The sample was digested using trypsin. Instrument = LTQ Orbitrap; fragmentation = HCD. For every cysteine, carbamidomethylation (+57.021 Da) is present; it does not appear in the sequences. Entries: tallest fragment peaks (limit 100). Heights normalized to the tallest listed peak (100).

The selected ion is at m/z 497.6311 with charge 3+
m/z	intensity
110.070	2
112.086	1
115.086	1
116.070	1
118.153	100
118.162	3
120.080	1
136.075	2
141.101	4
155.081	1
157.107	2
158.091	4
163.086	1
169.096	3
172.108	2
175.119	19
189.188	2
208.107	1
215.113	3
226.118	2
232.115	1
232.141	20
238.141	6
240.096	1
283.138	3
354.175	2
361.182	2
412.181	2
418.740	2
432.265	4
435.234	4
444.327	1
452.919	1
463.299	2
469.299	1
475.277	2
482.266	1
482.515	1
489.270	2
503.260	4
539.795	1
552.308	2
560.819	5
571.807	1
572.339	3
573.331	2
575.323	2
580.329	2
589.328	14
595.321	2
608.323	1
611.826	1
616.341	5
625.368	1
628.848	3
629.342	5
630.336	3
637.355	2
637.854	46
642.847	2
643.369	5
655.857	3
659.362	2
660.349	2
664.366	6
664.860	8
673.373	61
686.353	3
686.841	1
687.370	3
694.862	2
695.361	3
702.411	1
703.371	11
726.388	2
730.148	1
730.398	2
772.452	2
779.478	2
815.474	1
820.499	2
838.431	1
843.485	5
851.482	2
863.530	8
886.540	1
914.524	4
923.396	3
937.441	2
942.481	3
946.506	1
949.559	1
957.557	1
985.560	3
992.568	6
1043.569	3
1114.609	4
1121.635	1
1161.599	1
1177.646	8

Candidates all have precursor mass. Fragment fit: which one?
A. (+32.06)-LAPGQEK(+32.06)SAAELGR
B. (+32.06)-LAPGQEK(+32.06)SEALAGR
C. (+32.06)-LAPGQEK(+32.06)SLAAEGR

C, peptide (+32.06)-LAPGQEK(+32.06)SLAAEGR.

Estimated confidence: 0.90
Assignments: 112.086 = imm(R-NH3), 118.153 = a1+, 141.101 = AP-CO internal, 155.081 = PG internal, 157.107 = y1-H2O+, 158.091 = y1-NH3+, 169.096 = AP internal, 175.119 = y1+, 189.188 = a2+, 215.113 = y2-NH3+, 226.118 = APG internal, 232.141 = y2+, 283.138 = PGQ internal, 354.175 = APGQ internal, 361.182 = y3+, 412.181 = PGQE internal, 432.265 = y8++, 503.260 = y5+, 552.308 = y10-NH3++, 560.819 = y10++, 572.339 = PGQEK(+32.06) internal, 589.328 = y11++, 616.341 = y6+, 628.848 = y12-H2O++, 629.342 = y12-NH3++, 637.854 = y12++, 659.362 = PGQEK(+32.06)S internal, 664.366 = y13-H2O++, 664.860 = y13-NH3++, 673.373 = y13++, 686.353 = y7-NH3+, 703.371 = y7+, 863.530 = y8+, 992.568 = y9+, 1177.646 = y11+